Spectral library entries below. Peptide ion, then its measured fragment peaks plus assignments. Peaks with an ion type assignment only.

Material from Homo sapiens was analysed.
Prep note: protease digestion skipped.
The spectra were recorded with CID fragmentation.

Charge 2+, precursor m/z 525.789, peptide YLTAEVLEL
243.134 25 y2-H2O
261.144 9 y2
356.218 2 y3-H2O
374.228 65 y3
378.203 3 b3
455.285 2 y4-H2O
473.297 33 y4
560.268 3 b5-H2O
578.282 37 b5
602.340 3 y5
659.338 5 b6-H2O
677.351 79 b6
772.424 3 b7-H2O
790.435 28 b7
901.466 7 b8-H2O
919.477 100 b8
Match confidence: 99%